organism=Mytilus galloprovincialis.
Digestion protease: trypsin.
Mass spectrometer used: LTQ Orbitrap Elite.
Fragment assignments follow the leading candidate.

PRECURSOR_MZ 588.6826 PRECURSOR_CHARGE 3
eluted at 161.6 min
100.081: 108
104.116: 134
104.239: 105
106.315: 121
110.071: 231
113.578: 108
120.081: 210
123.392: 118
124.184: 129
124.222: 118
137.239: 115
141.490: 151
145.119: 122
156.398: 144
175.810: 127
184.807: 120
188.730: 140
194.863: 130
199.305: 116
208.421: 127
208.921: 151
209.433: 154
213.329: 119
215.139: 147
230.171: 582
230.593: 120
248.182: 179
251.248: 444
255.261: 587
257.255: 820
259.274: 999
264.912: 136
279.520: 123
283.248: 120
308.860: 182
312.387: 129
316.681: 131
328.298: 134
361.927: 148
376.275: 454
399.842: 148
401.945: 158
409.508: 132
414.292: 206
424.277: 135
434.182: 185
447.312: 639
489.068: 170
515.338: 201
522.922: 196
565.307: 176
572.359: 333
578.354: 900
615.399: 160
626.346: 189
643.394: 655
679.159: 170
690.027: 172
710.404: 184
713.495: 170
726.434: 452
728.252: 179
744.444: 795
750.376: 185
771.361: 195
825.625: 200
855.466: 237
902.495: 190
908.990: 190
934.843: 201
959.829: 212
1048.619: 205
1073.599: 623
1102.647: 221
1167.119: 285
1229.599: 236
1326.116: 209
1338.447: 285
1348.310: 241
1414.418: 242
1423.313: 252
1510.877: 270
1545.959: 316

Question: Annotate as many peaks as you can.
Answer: y1 +K(tmt) = 376.28 | y2 +A = 447.31 | y3 +M = 578.35 | b2 +(tmt)-AI = 414.29 | b3 +T = 515.34 | b4 +G = 572.36 | b5 +A = 643.39 | b6 +T = 744.44 | b9 +LTD = 1073.60 | b6-H2O = 726.43 | a5 = 615.40 | whole tag = 230.17

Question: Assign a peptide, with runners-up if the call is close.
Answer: (tmt)-AITGATLTDIMAK(tmt)
Probability: 0.99
Other possibilities: nothing close